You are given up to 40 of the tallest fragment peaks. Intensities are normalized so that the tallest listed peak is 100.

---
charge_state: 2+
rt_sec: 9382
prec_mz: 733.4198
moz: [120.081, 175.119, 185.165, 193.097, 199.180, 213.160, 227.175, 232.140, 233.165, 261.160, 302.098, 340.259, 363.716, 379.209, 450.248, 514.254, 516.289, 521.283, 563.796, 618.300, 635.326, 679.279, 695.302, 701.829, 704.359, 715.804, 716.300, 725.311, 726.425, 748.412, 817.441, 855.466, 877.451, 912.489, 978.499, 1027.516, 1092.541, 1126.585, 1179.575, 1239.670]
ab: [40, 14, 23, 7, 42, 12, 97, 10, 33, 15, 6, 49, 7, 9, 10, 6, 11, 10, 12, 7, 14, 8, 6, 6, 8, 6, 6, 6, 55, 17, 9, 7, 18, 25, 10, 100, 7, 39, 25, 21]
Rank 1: ILLVDGEPLGAVNR, very high
PTMs: none
Molecular formula: C65H112N18O20
Precursor mass error: -3.4 ppm
Intensity explained: 64%
Cleavages seen: 8 of 13
Neutral mass: 1464.825 Da
Assigned peaks: 175.119 [y1], 185.165 [internal-LV-CO], 199.180 [a2], 213.160 [internal-LV], 227.175 [b2], 302.098 [internal-DGE], 340.259 [b3], 363.716 [y7^2], 516.289 [y5], 563.796 [y11^2], 726.425 [y7], 855.466 [y8], 912.489 [y9], 1027.516 [y10], 1126.585 [y11], 1239.670 [y12]

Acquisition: Enzyme: trypsin. Which instrument and fragmentation? Q Exactive and HCD.